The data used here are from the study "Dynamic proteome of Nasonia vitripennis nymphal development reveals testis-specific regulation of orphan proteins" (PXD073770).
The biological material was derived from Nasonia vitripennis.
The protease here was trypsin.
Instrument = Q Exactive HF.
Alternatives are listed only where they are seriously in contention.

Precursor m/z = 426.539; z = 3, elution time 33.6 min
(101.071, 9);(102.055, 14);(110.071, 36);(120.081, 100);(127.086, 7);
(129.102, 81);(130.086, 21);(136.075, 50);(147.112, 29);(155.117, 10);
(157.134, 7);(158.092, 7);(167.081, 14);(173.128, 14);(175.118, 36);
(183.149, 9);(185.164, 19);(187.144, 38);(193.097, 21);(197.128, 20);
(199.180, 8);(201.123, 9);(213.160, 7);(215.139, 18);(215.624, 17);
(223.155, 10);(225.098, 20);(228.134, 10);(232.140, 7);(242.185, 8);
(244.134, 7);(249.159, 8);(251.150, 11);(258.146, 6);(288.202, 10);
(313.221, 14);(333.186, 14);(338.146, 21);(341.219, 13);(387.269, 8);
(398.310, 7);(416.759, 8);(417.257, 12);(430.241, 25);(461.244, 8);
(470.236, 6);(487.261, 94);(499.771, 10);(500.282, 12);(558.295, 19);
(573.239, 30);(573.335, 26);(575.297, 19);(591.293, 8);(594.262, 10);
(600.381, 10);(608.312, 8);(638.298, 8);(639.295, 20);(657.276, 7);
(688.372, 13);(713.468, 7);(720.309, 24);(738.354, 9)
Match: SHSFNFAGPTGR
Estimated probability: 99%
Alternative assignments: none in contention
Formula: C56H80N18O17; Theoretical neutral mass: 1276.5949 Da; From protein: J domain-containing protein (A0A7M7IRE2); Protein positions: 163-174; Protein's organism: Nasonia vitripennis; Residues whose order the peaks leave open: S1-H2, S3-N5
Matched peaks:
120.081 F immonium
487.261 y5
110.071 H immonium
175.118 y1
573.239 b5
430.241 y4
720.309 b6
225.098 b2
558.295 y6
215.624 y4^2
333.186 y3
232.140 y2
244.134 y5^2
158.092 y1-NH3
470.236 y5-NH3